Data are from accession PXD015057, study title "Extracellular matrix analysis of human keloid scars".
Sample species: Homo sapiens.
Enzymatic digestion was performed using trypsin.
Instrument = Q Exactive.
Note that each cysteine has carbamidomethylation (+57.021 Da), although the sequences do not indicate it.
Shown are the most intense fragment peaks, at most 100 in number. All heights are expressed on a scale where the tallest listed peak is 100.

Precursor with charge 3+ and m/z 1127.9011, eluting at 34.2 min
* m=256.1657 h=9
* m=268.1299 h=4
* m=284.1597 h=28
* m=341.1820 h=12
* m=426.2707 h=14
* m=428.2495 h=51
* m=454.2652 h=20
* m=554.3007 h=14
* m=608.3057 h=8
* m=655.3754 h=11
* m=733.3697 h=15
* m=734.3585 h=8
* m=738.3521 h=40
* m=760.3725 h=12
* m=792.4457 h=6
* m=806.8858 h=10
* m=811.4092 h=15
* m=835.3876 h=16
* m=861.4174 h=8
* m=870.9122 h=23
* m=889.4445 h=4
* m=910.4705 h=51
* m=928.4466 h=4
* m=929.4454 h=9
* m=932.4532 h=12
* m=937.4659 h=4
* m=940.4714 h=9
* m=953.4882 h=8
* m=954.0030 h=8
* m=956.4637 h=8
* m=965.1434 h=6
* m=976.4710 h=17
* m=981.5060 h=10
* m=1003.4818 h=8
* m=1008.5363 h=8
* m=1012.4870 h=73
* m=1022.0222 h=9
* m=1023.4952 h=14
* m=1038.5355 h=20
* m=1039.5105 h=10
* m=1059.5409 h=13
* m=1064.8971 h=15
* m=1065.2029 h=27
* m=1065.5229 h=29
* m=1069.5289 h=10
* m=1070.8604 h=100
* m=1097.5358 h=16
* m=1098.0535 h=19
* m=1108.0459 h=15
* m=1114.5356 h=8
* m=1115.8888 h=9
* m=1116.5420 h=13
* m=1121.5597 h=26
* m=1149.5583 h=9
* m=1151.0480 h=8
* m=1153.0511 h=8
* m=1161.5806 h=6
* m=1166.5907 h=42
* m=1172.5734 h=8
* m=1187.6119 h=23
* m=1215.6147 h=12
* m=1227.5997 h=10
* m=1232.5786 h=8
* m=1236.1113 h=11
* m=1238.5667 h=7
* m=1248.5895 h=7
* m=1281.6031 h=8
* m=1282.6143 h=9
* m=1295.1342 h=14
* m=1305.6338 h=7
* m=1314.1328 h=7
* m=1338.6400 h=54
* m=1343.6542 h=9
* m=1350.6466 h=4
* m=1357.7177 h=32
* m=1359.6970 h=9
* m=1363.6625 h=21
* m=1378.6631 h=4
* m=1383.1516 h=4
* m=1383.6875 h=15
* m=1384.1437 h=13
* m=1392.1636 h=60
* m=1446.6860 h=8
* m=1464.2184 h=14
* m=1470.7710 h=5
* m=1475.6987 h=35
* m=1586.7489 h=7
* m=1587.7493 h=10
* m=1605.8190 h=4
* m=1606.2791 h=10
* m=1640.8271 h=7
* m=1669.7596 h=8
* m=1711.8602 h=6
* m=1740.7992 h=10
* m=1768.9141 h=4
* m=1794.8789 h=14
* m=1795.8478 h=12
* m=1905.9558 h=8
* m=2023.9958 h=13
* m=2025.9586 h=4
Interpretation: GLP[Oxidation]GLKGHNGLQGLP[Oxidation]GIAGHHGDQGAP[Oxidation]GSVGPAGPR [40%]
Fragment assignments: 256.1657 a3, 284.1597 b3, 341.1820 b4, 426.2707 a5, 454.2652 b5, 554.3007 y6, 738.3521 y16^2, 806.8858 y17^2, 835.3876 y18^2, 870.9122 y19^2, 910.4705 y10, 954.0030 b20^2, 981.5060 y11, 1003.4818 y22-18^2, 1012.4870 y22^2, 1038.5355 y12, 1097.5358 y24^2, 1149.5583 y13-17, 1153.0511 y25-17^2, 1161.5806 y25^2, 1166.5907 y13, 1227.5997 b26-18^2, 1281.6031 y14, 1282.6143 y14+i, 1295.1342 y28-17^2, 1338.6400 y15, 1363.6625 y29-17^2, 1392.1636 y30-17^2, 1475.6987 y16, 1606.2791 y34^2, 1669.7596 y18, 1740.7992 y19, 2023.9958 y22